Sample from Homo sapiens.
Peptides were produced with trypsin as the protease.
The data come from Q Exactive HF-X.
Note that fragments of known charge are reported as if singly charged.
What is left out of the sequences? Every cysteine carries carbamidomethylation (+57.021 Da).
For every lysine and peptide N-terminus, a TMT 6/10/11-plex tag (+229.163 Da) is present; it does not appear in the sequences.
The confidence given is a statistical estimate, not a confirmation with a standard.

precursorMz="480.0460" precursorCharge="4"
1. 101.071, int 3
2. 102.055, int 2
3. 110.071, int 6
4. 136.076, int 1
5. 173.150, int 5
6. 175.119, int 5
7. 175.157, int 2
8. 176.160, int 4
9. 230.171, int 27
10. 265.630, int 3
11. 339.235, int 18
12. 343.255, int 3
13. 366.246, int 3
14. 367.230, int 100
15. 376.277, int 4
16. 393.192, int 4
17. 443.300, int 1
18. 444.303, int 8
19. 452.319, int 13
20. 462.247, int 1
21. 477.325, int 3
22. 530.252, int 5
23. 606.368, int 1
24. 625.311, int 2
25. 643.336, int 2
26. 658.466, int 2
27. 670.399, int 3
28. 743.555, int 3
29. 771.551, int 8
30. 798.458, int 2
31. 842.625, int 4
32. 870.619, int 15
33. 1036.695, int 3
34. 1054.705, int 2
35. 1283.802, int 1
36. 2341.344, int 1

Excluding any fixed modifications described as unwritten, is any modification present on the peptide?
No reportable modification.

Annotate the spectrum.
376.28: y1 +K, 477.33: y2 +T, 606.37: y3 +E, 658.47: b2 +AK, 771.55: b3 +L, 870.62: b4 +V, 1054.71: b6 +PS, 1036.70: b6-18, 743.56: a3, 842.63: a4, 101.07: Q immonium, 102.06: E immonium, 230.17: whole tag

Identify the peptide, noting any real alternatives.
AKLVPSQEETK [99%]

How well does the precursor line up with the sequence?
By calculation the m/z is 480.0461, which means an error of -0.1 ppm.

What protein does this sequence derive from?
Nuclear autoantigenic sperm protein (NASP, P49321), residues 416 to 426.

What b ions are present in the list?
b2, b3, b4 and b6.